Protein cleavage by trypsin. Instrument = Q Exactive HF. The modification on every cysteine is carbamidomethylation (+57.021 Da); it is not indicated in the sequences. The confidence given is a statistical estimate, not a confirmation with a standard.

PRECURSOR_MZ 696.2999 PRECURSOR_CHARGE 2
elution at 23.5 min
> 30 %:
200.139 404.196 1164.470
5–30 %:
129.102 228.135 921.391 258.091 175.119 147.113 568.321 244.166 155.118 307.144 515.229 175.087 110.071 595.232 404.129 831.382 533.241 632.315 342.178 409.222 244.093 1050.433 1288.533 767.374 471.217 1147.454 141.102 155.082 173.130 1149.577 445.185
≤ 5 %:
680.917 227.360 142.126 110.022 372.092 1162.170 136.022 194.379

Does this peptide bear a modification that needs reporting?
Negative.

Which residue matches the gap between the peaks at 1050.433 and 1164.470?
Between the peaks lies a gap of 114.037, matching asparagine (N), for which the residue mass is 114.043.

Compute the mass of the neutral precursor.
Neutral mass = 2 × (m/z − 1.00728) = 1390.585 Da.

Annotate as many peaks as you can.
129.102: y1-H2O+, 147.113: y1+, 200.139: a2+, 228.135: b2+, 244.093: internal-NE, 258.091: internal-PC, 307.144: y2+, 342.178: b3+, 404.196: y3+, 471.217: b4+, 515.229: y4-H2O+, 533.241: y4+, 632.315: y5+, 921.391: y7+, 1050.433: y8+, 1147.454: y9-NH3+, 1164.470: y9+

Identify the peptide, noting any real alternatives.
NINECEVEPCK
Reliability: high